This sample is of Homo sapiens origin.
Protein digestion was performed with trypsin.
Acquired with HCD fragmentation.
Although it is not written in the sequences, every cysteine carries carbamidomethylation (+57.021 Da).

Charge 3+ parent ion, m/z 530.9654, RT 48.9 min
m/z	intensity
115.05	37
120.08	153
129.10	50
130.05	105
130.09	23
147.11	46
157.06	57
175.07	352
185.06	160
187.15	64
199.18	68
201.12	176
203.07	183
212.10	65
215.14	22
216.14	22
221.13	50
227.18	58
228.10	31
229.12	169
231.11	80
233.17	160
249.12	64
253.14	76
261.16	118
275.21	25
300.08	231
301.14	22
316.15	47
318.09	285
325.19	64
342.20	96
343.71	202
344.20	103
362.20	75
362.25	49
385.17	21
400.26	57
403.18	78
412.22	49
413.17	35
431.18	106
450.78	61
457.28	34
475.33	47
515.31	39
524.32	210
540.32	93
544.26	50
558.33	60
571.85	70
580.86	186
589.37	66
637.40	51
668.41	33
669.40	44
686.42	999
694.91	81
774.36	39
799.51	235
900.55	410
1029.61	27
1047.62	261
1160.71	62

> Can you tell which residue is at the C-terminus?
K (lysine).

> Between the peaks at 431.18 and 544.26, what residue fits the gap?
The match is leucine or isoleucine (L/I): gap 113.08, residue mass 113.08.

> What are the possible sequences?
* DSDILFTLPNLSKK, probability 0.99

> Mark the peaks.
imm(F)	120.08
y(1)-H2O	129.10
y(1)-NH3	130.09
y(1)	147.11
a(2)	175.07
b(2)-H2O	185.06
TL-CO internal	187.15
IL-CO internal	199.18
LS internal	201.12
b(2)	203.07
PN internal	212.10
TL internal	215.14
SK internal	216.14
FT-CO internal	221.13
IL internal	227.18
DI internal	229.12
FT-H2O internal	231.11
LF-CO internal	233.17
FT internal	249.12
LF internal	261.16
y(2)	275.21
b(3)-H2O	300.08
SDI internal	316.15
b(3)	318.09
LPN internal	325.19
DIL internal	342.20
y(6) 2+	343.71
y(7) 2+	400.26
a(4)	403.18
PNLS internal	412.22
b(4)-H2O	413.17
b(4)	431.18
y(8) 2+	450.78
y(9)-H2O 2+	515.31
y(9) 2+	524.32
PNLSK internal	540.32
b(5)	544.26
y(10)-H2O 2+	571.85
y(10) 2+	580.86
y(5)	589.37
y(11) 2+	637.40
y(6)-H2O	668.41
y(6)-NH3	669.40
y(6)	686.42
y(12) 2+	694.91
b(7)-H2O	774.36
y(7)	799.51
y(8)	900.55
y(9)-H2O	1029.61
y(9)	1047.62
y(10)	1160.71

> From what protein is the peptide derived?
Glycoprotein integral membrane protein 1 (GINM1, Q9NU53), residues 182 to 195.